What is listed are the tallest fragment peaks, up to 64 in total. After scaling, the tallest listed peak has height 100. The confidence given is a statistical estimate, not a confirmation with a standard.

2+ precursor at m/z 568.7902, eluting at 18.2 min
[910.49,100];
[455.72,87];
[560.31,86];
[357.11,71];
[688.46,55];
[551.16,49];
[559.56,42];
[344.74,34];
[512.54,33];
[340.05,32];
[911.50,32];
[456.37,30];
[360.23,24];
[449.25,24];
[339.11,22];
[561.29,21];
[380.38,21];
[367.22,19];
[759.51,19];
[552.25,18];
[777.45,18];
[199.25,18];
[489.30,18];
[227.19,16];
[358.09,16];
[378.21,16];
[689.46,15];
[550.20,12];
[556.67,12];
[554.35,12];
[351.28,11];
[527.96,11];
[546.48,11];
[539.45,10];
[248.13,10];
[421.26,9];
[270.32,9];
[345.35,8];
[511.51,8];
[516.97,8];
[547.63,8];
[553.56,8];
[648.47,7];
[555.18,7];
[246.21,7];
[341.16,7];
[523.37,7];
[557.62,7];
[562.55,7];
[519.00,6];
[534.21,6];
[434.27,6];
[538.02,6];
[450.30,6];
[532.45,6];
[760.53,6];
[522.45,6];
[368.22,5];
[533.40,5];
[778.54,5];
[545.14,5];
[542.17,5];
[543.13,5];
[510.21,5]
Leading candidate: ILC[+47.9847]AKAENAR (high)
Modified residues: trioxidation on C3 | Molecular formula: C45H81N15O17S | Theoretical neutral mass: 1135.5656 Da | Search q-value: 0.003 | Protein: Keratin, type I cuticular Ha4 (KRT34, O76011) | Position in protein: 117-126 | Species: Homo sapiens | Observed mass: 1135.566 Da | Order taken from the database: A9-R10
Explained peaks: a2 (199.25) | b2 (227.19) | y2 (246.21) | y6++ (344.74) | y3 or b3-H2O (360.23) | b3 (378.21) | y7++ or b7-H2O++ (380.38) | a4 (421.26) | b4 (449.25) | b4 13C (450.30) | y8++ (455.72) | y4 (489.30) | y9++ (512.54) | parent-H2O++ (559.56) | y5 (560.31) | y5 13C (561.29) | b6 (648.47) | y6 (688.46) | y6 13C (689.46) | y7 (759.51) | b7 (777.45) | b7 13C (778.54) | y8 (910.49) | y8 13C (911.50)

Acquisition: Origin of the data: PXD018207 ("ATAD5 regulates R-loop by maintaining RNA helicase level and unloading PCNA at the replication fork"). Taxon: Homo sapiens. Experimental condition: strain: HEK293T; material: nuclear extract; extract: Strep-Tactin pull-down. Digestion: trypsin. The measurements used Orbitrap Fusion Lumos as the mass spectrometer and CID for fragmentation. Expect fragment mass errors of up to 0.5 m/z.